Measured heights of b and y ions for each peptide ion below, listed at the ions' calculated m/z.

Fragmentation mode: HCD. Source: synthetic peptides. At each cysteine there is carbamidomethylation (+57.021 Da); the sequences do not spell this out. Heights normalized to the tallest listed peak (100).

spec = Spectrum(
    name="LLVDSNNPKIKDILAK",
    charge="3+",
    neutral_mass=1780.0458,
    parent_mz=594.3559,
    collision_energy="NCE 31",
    peaks={1337.742: (2, "b12"), 1139.715: (5, "y10"), 834.488: (23, "y15^2"), 777.946: (100, "y14^2"), 728.412: (34, "y13^2"), 670.898: (19, "y12^2"), 669.375: (1, "b12^2"), 627.382: (4, "y11^2"), 570.361: (10, "y10^2"), 559.345: (2, "y5"), 444.318: (5, "y4"), 331.234: (4, "y3"), 326.244: (1, "b3"), 227.175: (23, "b2"), 218.150: (10, "y2"), 147.113: (6, "y1")}
)

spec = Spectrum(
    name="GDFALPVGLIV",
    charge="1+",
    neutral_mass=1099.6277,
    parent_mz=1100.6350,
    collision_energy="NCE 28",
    peaks={983.556: (9, "b10"), 870.472: (23, "b9"), 757.388: (19, "b8"), 710.481: (10, "y7"), 700.366: (10, "b7"), 601.298: (4, "b6"), 597.397: (100, "y6"), 504.245: (22, "b5"), 401.276: (3, "y4"), 391.161: (30, "b4"), 320.124: (10, "b3"), 231.170: (3, "y2")}
)

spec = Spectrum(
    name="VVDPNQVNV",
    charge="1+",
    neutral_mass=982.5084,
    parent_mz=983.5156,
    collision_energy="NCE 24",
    peaks={884.447: (3, "y8"), 866.437: (25, "b8"), 785.379: (40, "y7"), 752.394: (100, "b7"), 670.352: (67, "y6"), 653.325: (48, "b6"), 525.267: (4, "b5"), 459.256: (5, "y4")}
)

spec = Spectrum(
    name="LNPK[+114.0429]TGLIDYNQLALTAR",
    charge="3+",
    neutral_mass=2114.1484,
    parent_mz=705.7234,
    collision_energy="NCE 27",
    peaks={1548.838: (4, "y14"), 1447.790: (3, "y13"), 1343.695: (2, "b11"), 1277.685: (4, "y11"), 1229.652: (3, "b10"), 1164.601: (18, "y10"), 1066.589: (7, "b9"), 1049.574: (13, "y9"), 951.562: (6, "b8"), 944.518: (74, "y16^2"), 935.507: (6, "b16^2"), 895.992: (2, "y15^2"), 886.510: (29, "y8"), 838.478: (11, "b7"), 792.923: (2, "b13^2"), 772.468: (29, "y7"), 736.381: (5, "b12^2"), 672.351: (3, "b11^2"), 668.373: (3, "b5"), 644.409: (67, "y6"), 639.346: (2, "y11^2"), 615.330: (2, "b10^2"), 567.325: (4, "b4"), 533.798: (3, "b9^2"), 531.325: (100, "y5"), 525.291: (3, "y9^2"), 460.288: (36, "y4"), 443.759: (2, "y8^2"), 419.743: (2, "b7^2"), 386.737: (2, "y7^2"), 347.204: (24, "y3"), 246.156: (8, "y2"), 228.134: (50, "b2"), 175.119: (6, "y1")}
)

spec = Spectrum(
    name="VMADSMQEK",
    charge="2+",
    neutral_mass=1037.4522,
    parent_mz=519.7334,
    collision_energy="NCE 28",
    peaks={939.391: (23, "y8"), 808.351: (100, "y7"), 737.313: (18, "y6"), 622.286: (12, "y5"), 535.254: (2, "y4"), 470.199: (5, "y8^2"), 417.180: (1, "b4"), 404.214: (3, "y3"), 302.153: (3, "b3"), 276.155: (2, "y2"), 231.116: (26, "b2"), 147.113: (2, "y1")}
)

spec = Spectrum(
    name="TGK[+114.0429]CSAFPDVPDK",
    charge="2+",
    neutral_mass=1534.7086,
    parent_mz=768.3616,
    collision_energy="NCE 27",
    peaks={1177.531: (35, "b10"), 1135.509: (36, "y10"), 1078.462: (8, "b9"), 975.478: (24, "y9"), 963.435: (2, "b8"), 888.446: (10, "y8"), 866.383: (33, "b7"), 817.409: (22, "y7"), 719.314: (11, "b6"), 717.838: (5, "y12^2"), 689.327: (16, "y11^2"), 670.341: (60, "y6"), 648.277: (6, "b5"), 589.269: (1, "b10^2"), 573.288: (4, "y5"), 561.245: (12, "b4"), 458.261: (25, "y4"), 401.214: (33, "b3"), 359.193: (100, "y3"), 262.140: (5, "y2"), 147.113: (7, "y1")}
)

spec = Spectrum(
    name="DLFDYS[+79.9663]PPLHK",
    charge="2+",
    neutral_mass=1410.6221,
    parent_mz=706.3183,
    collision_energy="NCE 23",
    peaks={1265.524: (12, "b10"), 1183.518: (26, "y9"), 1036.450: (58, "y8"), 921.423: (35, "y7"), 821.275: (4, "b6"), 758.360: (26, "y6"), 654.277: (7, "b5"), 648.805: (15, "y10^2"), 592.263: (100, "y9^2"), 591.361: (93, "y5"), 518.729: (7, "y8^2"), 491.214: (22, "b4"), 461.215: (7, "y7^2"), 376.187: (17, "b3"), 284.172: (12, "y2"), 229.118: (48, "b2"), 147.113: (16, "y1")}
)

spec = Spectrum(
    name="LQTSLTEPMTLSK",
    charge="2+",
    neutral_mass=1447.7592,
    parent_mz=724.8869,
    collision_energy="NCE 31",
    peaks={1335.682: (3, "y12"), 1207.624: (97, "y11"), 1106.576: (38, "y10"), 1019.544: (23, "y9"), 906.460: (63, "y8"), 805.412: (25, "y7"), 773.404: (3, "b7"), 676.370: (100, "y6"), 448.277: (15, "y4"), 430.230: (5, "b4"), 347.229: (12, "y3"), 343.198: (19, "b3"), 242.150: (100, "b2"), 234.145: (16, "y2"), 147.113: (17, "y1")}
)

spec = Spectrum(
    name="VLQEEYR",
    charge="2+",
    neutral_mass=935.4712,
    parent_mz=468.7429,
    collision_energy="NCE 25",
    peaks={837.410: (17, "y6"), 724.326: (100, "y5"), 596.267: (35, "y4"), 467.225: (9, "y3"), 419.209: (16, "y6^2"), 362.667: (16, "y5^2"), 341.218: (6, "b3"), 338.182: (9, "y2"), 213.160: (29, "b2"), 175.119: (4, "y1")}
)

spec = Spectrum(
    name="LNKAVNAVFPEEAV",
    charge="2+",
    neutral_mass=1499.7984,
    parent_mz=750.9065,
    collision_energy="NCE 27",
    peaks={1383.727: (2, "b13"), 1312.690: (8, "b12"), 1273.679: (1, "y12"), 1183.647: (7, "b11"), 1054.604: (1, "b10"), 975.478: (2, "y9"), 957.552: (65, "b9"), 861.435: (1, "y8"), 810.483: (39, "b8"), 790.398: (1, "y7"), 711.415: (10, "b7"), 691.330: (54, "y6"), 656.848: (9, "b12^2"), 640.378: (6, "b6"), 592.327: (4, "b11^2"), 544.261: (100, "y5"), 527.806: (1, "b10^2"), 526.335: (16, "b5"), 479.279: (3, "b9^2"), 447.209: (2, "y4"), 427.266: (7, "b4"), 405.745: (1, "b8^2"), 356.229: (4, "b3"), 318.166: (7, "y3"), 228.134: (3, "b2"), 189.123: (18, "y2"), 118.086: (9, "y1")}
)

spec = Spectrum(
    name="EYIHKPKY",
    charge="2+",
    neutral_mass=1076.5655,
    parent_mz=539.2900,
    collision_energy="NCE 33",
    peaks={785.467: (30, "y6"), 672.383: (87, "y5"), 671.351: (23, "b5"), 535.324: (79, "y4"), 474.769: (22, "y7^2"), 448.753: (45, "b7^2"), 407.229: (100, "y3"), 393.237: (43, "y6^2"), 336.695: (54, "y5^2"), 310.176: (39, "y2"), 293.113: (81, "b2"), 182.081: (42, "y1")}
)

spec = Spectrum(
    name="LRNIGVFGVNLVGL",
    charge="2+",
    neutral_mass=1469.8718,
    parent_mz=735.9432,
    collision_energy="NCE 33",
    peaks={1339.784: (4, "b13"), 1282.763: (7, "b12"), 1183.695: (52, "b11"), 1070.611: (100, "b10"), 956.568: (47, "b9"), 857.499: (49, "b8"), 818.477: (2, "y8"), 800.478: (34, "b7"), 653.409: (54, "b6"), 641.885: (2, "b12^2"), 592.351: (97, "b11^2"), 554.341: (7, "b5"), 535.809: (42, "b10^2"), 497.319: (12, "b4"), 478.787: (21, "b9^2"), 429.253: (19, "b8^2"), 401.276: (1, "y4"), 400.742: (2, "b7^2"), 288.192: (16, "y3"), 189.123: (21, "y2"), 132.102: (7, "y1")}
)

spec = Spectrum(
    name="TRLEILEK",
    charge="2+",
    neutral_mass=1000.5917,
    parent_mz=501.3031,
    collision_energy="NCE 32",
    peaks={855.493: (93, "b7"), 744.450: (9, "y6"), 726.451: (100, "b6"), 631.366: (3, "y5"), 613.367: (91, "b5"), 502.324: (8, "y4"), 500.283: (52, "b4"), 450.779: (1, "y7^2"), 428.250: (1, "b7^2"), 389.239: (12, "y3"), 371.240: (3, "b3"), 363.729: (2, "b6^2"), 307.187: (1, "b5^2"), 276.155: (33, "y2"), 250.645: (2, "b4^2"), 147.113: (66, "y1")}
)

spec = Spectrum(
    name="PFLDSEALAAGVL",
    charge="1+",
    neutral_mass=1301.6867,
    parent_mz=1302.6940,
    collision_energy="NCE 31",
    peaks={1171.599: (3, "b12"), 1072.531: (14, "b11"), 1015.509: (9, "b10"), 944.472: (25, "b9"), 873.435: (29, "b8"), 760.351: (73, "b7"), 689.314: (25, "b6"), 560.271: (15, "b5"), 473.239: (100, "b4"), 358.213: (27, "b3"), 288.192: (2, "y3"), 245.128: (27, "b2")}
)